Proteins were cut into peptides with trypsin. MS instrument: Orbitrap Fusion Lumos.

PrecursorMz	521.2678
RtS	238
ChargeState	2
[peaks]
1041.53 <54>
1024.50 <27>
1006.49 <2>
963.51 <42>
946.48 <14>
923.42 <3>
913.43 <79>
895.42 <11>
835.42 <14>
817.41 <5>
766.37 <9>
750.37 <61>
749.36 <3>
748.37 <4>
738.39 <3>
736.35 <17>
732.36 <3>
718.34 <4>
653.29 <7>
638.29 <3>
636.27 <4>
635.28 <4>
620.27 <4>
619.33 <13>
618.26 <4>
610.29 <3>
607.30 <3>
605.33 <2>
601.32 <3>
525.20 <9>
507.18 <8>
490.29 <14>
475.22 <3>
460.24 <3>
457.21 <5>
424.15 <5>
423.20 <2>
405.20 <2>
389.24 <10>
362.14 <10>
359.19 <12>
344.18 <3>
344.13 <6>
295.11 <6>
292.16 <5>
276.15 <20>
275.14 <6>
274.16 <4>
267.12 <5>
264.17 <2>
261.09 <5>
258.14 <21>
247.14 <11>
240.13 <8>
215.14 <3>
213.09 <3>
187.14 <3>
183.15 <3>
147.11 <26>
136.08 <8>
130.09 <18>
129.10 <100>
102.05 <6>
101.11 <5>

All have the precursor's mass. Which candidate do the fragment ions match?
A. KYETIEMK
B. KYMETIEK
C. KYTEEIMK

Option: B; peptide: KYMETIEK. Matched b and y ions: 5 for A, 12 for B and 5 for C.

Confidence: almost certain, 99%
Fragment ions:
147.11  y1
276.15  y2
389.24  y3
490.29  y4
619.33  y5
750.37  y6
913.43  y7
292.16  b2
423.20  b3
653.29  b5
766.37  b6
895.42  b7
129.10  y1-H2O
130.09  y1-NH3
258.14  y2-H2O
601.32  y5-H2O
732.36  y6-H2O
274.16  b2-H2O
275.14  b2-NH3
405.20  b3-H2O
635.28  b5-H2O
636.27  b5-NH3
748.37  b6-H2O
749.36  b6-NH3
101.11  a1
264.17  a2
738.39  a6
1041.53  prec
187.14  int TI-CO
215.14  int TI
261.09  int ME
267.12  int YM-CO
295.11  int YM
344.13  int MET-H2O
344.18  int ETI
362.14  int MET
424.15  int YME
475.22  int METI
525.20  int YMET
102.05  imm(E)
136.08  imm(Y)